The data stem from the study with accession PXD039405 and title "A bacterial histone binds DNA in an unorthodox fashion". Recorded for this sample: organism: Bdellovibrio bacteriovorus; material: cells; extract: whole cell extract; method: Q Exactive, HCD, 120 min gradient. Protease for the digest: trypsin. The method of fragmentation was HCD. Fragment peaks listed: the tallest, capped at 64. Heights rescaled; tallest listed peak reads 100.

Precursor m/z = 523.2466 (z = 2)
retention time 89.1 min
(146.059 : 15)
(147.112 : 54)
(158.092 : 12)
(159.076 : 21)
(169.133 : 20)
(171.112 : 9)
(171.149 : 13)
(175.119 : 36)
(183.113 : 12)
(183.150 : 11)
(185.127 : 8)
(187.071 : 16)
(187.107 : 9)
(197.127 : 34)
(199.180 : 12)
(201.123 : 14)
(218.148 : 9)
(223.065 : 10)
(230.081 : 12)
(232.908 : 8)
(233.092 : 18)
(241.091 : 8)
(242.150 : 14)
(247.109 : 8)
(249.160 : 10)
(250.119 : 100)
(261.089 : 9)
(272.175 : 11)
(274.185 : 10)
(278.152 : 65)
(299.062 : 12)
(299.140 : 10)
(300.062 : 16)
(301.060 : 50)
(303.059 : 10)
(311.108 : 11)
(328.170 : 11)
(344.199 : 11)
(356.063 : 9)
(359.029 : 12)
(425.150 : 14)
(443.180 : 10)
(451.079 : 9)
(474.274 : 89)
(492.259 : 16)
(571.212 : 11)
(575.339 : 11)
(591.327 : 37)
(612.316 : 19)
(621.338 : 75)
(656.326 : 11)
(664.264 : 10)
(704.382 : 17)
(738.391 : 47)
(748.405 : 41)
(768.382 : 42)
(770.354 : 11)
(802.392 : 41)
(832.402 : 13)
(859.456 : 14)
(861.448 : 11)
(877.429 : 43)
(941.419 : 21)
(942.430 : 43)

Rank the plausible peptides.
- NYM[+15.9949]FPVMK (confident)

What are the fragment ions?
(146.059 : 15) [none]
(147.112 : 54) [y1+]
(158.092 : 12) [none]
(159.076 : 21) [none]
(169.133 : 20) [none]
(171.112 : 9) [none]
(171.149 : 13) [none]
(175.119 : 36) [none]
(183.113 : 12) [none]
(183.150 : 11) [none]
(185.127 : 8) [none]
(187.071 : 16) [none]
(187.107 : 9) [none]
(197.127 : 34) [none]
(199.180 : 12) [none]
(201.123 : 14) [none]
(218.148 : 9) [none]
(223.065 : 10) [none]
(230.081 : 12) [none]
(232.908 : 8) [none]
(233.092 : 18) [none]
(241.091 : 8) [none]
(242.150 : 14) [none]
(247.109 : 8) [none]
(249.160 : 10) [none]
(250.119 : 100) [a2+]
(261.089 : 9) [b2-NH3+]
(272.175 : 11) [none]
(274.185 : 10) [none]
(278.152 : 65) [y2+]
(299.062 : 12) [none]
(299.140 : 10) [none]
(300.062 : 16) [none]
(301.060 : 50) [none]
(303.059 : 10) [none]
(311.108 : 11) [none]
(328.170 : 11) [internal-PVM]
(344.199 : 11) [internal-FPV]
(356.063 : 9) [none]
(359.029 : 12) [none]
(425.150 : 14) [b3+]
(443.180 : 10) [none]
(451.079 : 9) [none]
(474.274 : 89) [y4+]
(492.259 : 16) [none]
(571.212 : 11) [none]
(575.339 : 11) [none]
(591.327 : 37) [none]
(612.316 : 19) [none]
(621.338 : 75) [y5+]
(656.326 : 11) [none]
(664.264 : 10) [none]
(704.382 : 17) [y6-CH4SO+]
(738.391 : 47) [none]
(748.405 : 41) [none]
(768.382 : 42) [y6+]
(770.354 : 11) [none]
(802.392 : 41) [none]
(832.402 : 13) [none]
(859.456 : 14) [none]
(861.448 : 11) [none]
(877.429 : 43) [none]
(941.419 : 21) [none]
(942.430 : 43) [none]

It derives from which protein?
Thiamine ABC transporter (AZI86_09380, A0A150WSG0, Bdellovibrio bacteriovorus), residues 295 to 302; it is shared, with other genes numbering 3.